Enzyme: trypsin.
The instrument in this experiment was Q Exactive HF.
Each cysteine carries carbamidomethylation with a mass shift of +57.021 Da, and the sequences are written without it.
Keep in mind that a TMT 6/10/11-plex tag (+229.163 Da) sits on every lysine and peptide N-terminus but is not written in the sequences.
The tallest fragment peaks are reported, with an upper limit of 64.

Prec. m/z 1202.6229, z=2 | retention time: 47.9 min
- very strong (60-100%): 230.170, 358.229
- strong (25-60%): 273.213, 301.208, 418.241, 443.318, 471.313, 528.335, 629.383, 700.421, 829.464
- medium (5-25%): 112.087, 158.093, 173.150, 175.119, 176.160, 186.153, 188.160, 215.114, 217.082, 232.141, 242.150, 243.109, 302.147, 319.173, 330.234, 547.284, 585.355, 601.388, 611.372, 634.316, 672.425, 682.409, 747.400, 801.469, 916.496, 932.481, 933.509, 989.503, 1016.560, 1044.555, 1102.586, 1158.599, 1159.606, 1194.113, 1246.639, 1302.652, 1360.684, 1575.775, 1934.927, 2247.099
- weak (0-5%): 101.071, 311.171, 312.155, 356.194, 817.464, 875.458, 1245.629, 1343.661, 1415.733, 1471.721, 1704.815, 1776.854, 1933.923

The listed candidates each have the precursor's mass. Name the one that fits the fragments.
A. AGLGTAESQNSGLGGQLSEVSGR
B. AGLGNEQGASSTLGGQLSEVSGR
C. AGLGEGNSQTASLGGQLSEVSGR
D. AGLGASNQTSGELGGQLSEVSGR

It is A, AGLGTAESQNSGLGGQLSEVSGR.

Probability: 99%
Fragment ions: {"175.119": "y1", "232.141": "y2", "319.173": "y3", "418.241": "y4", "547.284": "y5", "634.316": "y6", "747.400": "y7", "875.458": "y8", "932.481": "y9", "989.503": "y10", "1102.586": "y11", "1159.606": "y12", "1246.639": "y13", "1360.684": "y14", "1575.775": "y16", "1704.815": "y17", "1933.923": "y20", "301.208": "b1", "358.229": "b2", "471.313": "b3", "528.335": "b4", "629.383": "b5", "700.421": "b6", "829.464": "b7", "916.496": "b8", "1044.555": "b9", "1158.599": "b10", "1245.629": "b11", "1302.652": "b12", "1415.733": "b13", "158.093": "y1-NH3", "215.114": "y2-NH3", "302.147": "y3-NH3", "1343.661": "y14-NH3", "1471.721": "y15-NH3", "611.372": "b5-H2O", "682.409": "b6-H2O", "273.213": "a1", "330.234": "a2", "443.318": "a3", "601.388": "a5", "672.425": "a6", "801.469": "a7", "1016.560": "a9", "1194.113": "precursor-NH3++", "217.082": "internal ES", "242.150": "internal QL", "243.109": "internal QN", "356.194": "internal LGGQ", "101.071": "Imm-Q", "112.087": "Imm-R-NH3", "230.170": "cleaved tag", "1934.927": "y20 M+1"}